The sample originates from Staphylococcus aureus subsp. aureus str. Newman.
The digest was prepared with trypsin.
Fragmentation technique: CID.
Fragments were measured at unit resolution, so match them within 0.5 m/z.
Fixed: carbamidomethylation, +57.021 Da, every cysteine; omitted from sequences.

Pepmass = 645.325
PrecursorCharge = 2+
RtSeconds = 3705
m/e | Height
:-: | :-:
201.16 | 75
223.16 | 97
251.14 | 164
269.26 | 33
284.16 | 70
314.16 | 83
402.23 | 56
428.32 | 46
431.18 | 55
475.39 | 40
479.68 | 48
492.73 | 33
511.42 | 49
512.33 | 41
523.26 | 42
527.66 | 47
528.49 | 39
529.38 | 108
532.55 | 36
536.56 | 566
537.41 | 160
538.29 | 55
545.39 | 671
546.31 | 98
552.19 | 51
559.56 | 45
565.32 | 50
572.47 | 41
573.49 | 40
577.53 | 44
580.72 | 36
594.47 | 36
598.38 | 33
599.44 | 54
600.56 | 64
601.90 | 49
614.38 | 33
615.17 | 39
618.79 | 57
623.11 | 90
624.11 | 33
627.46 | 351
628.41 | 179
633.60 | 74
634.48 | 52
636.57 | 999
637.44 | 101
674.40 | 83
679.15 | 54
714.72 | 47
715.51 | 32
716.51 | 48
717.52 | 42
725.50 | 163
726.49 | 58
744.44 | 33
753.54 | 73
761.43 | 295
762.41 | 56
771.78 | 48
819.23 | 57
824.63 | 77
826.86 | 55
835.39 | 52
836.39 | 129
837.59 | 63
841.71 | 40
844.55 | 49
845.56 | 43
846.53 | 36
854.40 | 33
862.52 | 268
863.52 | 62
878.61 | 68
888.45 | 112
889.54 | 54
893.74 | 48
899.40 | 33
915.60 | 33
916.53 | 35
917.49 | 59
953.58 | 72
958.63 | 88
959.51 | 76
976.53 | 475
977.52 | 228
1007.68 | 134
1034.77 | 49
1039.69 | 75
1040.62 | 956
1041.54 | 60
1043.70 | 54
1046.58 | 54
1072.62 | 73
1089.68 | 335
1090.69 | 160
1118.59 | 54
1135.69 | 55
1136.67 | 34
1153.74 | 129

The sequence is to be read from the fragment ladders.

The 2+ precursor ion, m/z 645.325, has neutral mass 1288.635 Da.

For the y series, read from the C-terminus and start from water plus a proton (19.018):
y2 284.16: +265.14 = a gap that could be H + K/Q
y4 546.31: +262.15 = a gap that could be D + F, or D + M(+15.99), or M + M, or V + Y
y5 674.40: +128.09 = K/Q
y6 761.43: +87.03 = S
y7 862.52: +101.09 = T
y8 976.53: +114.01 = N
y9 1089.68: +113.15 = L/I
Remainder from the last y ion to MH+: 199.96 = a gap that could be A + E, or L/I + S, or T + V

b series, read from the N-terminus, starting from a proton (1.007):
b2 201.16: +200.15 = a gap that could be A + E, or L/I + S, or T + V
b3 314.16: +113.00 = L/I
b4 428.32: +114.16 = N
b5 529.38: +101.06 = T
b 1135.69: +606.31 = residues left unassigned
Last b ion to whole peptide (MH+, less water): 135.94 = residues left unassigned

The complement of y 284.16 lies 129.20 from b 1135.69: E

What the steps support is <200.15>LNTS(K/Q)<262.15>E<135.94>; they leave the rest open. Each L may be isoleucine.

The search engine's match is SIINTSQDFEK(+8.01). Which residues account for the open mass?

200.15 = SI (calculated 200.116)
262.15 = DF (calculated 262.095)
135.94 = K(+8.01) (calculated 136.109)
The peptide's calculated mass is 1288.639 Da.

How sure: confident, 99%
Labelled peaks: y2 = 284.16, y4 = 546.31, y5 = 674.40, y6 = 761.43, y7 = 862.52, y8 = 976.53, y9 = 1089.68, y9^2+ = 545.39, b2 = 201.16, b3 = 314.16, b4 = 428.32, b5 = 529.38, b10 = 1135.69, y7-H2O = 844.55, y9-NH3 = 1072.62, y9-H2O^2+ = 536.56, b5-H2O = 511.42, b6-H2O = 598.38, b6-NH3 = 599.44, b10-NH3 = 1118.59, a7 = 716.51, p-H2O^2+ = 636.57, y6 isotope = 762.41, y7 isotope = 863.52, y8 isotope = 977.52, y9 isotope = 1090.69, b10 isotope = 1136.67